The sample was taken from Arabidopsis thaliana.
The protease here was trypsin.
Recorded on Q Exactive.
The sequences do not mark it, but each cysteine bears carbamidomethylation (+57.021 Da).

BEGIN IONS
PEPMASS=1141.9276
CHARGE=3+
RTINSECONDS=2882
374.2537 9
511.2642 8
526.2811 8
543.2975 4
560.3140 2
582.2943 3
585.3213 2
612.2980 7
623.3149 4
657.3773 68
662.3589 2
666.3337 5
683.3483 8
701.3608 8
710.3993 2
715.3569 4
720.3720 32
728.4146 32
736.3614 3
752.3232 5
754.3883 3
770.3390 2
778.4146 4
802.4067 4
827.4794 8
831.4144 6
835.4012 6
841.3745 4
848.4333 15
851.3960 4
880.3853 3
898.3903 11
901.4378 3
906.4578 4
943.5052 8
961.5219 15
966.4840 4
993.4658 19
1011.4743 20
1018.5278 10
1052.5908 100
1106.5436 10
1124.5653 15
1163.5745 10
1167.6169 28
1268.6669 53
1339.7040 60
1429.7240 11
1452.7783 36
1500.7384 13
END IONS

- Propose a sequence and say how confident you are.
  QLAVMSAFLGPDQAATEQLLATDPQVAPWVQK (0.99)

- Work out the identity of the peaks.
  560.3140 y4 | 657.3773 y5 | 728.4146 y6 | 827.4794 y7 | 1052.5908 y9 | 1167.6169 y10 | 1268.6669 y11 | 1339.7040 y12 | 1452.7783 y13 | 543.2975 b5 | 701.3608 b7 | 848.4333 b8 | 961.5219 b9 | 1018.5278 b10 | 1429.7240 b14 | 1500.7384 b15 | 683.3483 b7-H2O | 831.4144 b8-NH3 | 943.5052 b9-H2O | 511.2642 internal PWVQ

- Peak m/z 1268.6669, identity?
  What appears at m/z 1268.6669 is y11, namely the last 11 residues (TDPQVAPWVQK), charge 1+.

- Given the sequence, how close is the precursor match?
  With a calculated m/z of 1141.9254, the error comes to +1.9 ppm.

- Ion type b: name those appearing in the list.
  b5, b7, b8, b9, b10, b14 and b15.

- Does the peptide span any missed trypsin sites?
  The peptide contains none.